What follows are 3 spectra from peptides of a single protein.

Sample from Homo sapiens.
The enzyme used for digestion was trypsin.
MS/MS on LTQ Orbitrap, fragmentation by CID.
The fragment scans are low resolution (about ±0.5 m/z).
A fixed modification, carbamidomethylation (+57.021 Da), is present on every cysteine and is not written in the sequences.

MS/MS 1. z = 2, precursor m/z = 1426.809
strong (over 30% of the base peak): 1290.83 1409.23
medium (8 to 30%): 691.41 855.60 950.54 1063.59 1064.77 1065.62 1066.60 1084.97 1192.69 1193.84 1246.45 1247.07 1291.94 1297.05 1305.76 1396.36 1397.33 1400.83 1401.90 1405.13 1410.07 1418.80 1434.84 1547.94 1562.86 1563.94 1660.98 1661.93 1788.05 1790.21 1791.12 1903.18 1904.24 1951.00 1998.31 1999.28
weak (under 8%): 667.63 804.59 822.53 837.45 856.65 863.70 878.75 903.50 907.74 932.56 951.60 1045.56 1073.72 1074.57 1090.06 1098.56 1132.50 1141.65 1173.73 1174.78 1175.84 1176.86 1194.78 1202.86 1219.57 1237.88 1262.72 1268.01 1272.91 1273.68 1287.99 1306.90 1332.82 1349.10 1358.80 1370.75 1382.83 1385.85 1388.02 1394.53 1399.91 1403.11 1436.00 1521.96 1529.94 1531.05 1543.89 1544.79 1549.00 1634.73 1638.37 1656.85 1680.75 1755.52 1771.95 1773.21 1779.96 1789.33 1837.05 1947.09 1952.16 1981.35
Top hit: IFTPLLHQIELEKPKPIPYIYGSR (0.99)
Identified fragments: 855.60 (y7); 1065.62 (y9); 1290.83 (y11); 1418.80 (y12); 1547.94 (y13); 1660.98 (y14); 1790.21 (y15); 1903.18 (y16); 1084.97 (y18++); 1246.45 (y21++); 1297.05 (y22++); 822.53 (b7); 950.54 (b8); 1063.59 (b9); 1192.69 (b10); 1305.76 (b11); 1434.84 (b12); 1562.86 (b13); 1788.05 (b15); 1998.31 (b17); 837.45 (y7-H2O); 1400.83 (y12-H2O); 1401.90 (y12-NH3); 1529.94 (y13-H2O); 1771.95 (y15-H2O); 804.59 (b7-H2O); 932.56 (b8-H2O); 1045.56 (b9-H2O); 1174.78 (b10-H2O); 1981.35 (b17-NH3); 856.65 (y7 iso1); 1064.77 (b9 iso1); 1066.60 (y9 iso1); 1291.94 (y11 iso1); 1306.90 (b11 iso1); 1436.00 (b12 iso1); 1531.05 (y13-H2O iso1); 1549.00 (y13 iso1); 1563.94 (b13 iso1); 1661.93 (y14 iso1); 1791.12 (y15 iso1); 1904.24 (y16 iso1); 1999.28 (b17 iso1)

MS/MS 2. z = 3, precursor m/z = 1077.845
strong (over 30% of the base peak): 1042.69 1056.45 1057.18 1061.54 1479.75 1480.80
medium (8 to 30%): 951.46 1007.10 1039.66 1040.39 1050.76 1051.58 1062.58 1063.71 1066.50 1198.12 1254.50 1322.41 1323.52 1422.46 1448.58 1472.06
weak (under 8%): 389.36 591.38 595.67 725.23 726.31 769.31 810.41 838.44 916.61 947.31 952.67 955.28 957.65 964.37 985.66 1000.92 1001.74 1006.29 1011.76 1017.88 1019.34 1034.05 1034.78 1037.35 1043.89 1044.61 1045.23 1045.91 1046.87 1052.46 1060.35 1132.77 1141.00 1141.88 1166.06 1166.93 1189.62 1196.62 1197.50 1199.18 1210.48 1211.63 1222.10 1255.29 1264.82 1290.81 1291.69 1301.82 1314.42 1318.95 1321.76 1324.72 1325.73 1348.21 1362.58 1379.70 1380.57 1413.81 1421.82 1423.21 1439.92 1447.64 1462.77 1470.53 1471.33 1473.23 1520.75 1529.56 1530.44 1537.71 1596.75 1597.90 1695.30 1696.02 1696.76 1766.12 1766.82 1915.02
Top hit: DVMQNHLLQMLCLVAM(ox)EKPASTNSDDVR (0.98)
Identified fragments: 389.36 (y3); 591.38 (y5); 964.37 (y9); 1061.54 (y10); 1189.62 (y11); 1254.50 (y22++); 1322.41 (y23++); 1379.70 (y24++); 1039.66 (y27+++); 725.23 (b6); 838.44 (b7); 951.46 (b8); 1210.48 (b10); 1323.52 (b11); 1596.75 (b13); 1696.02 (b14); 1766.82 (b15); 957.65 (b16++); 1422.46 (b25++); 1479.75 (b26++); 1447.64 (y13-H2O); 1448.58 (y13-NH3); 1051.58 (a9); 1062.58 (y10 iso1); 1211.63 (b10 iso1); 1324.72 (b11 iso1)

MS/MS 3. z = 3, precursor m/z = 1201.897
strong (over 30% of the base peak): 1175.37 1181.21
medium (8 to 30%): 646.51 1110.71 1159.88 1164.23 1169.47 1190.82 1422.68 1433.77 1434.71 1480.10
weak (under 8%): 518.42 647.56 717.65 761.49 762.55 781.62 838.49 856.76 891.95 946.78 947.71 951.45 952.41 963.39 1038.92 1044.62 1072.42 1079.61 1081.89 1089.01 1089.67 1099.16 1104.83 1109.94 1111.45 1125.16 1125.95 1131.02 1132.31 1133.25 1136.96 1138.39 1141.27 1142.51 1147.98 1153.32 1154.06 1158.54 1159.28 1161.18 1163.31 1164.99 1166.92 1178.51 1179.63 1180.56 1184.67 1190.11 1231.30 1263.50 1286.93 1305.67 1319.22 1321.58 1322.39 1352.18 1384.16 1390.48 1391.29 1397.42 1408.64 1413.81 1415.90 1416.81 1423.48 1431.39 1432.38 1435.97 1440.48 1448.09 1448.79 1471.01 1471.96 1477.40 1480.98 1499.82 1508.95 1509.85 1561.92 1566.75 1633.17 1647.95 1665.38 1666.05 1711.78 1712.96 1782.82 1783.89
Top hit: DVMQNHLLQM(ox)LCLVAMEKPASTNSDDVRDEK (0.95)
Identified fragments: 646.51 (y5); 761.49 (y6); 1433.77 (y13); 1561.92 (y14); 1440.48 (y25++); 1508.95 (y26++); 838.49 (b7); 951.45 (b8); 1079.61 (b9); 1711.78 (b14); 1782.82 (b15); 1480.10 (b26++); 647.56 (y5 iso1); 762.55 (y6 iso1); 952.41 (b8 iso1); 1434.71 (y13 iso1); 1712.96 (b14 iso1); 1783.89 (b15 iso1)

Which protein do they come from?
Glucose-6-phosphate 1-dehydrogenase (G6PD, P11413).

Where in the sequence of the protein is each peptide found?
DVMQNHLLQMLCLVAMEKPASTNSDDVR (258-285), DVMQNHLLQMLCLVAMEKPASTNSDDVRDEK (258-288), IFTPLLHQIELEKPKPIPYIYGSR (464-487).

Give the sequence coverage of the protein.
Covered: 55 of 515 residues = 11%.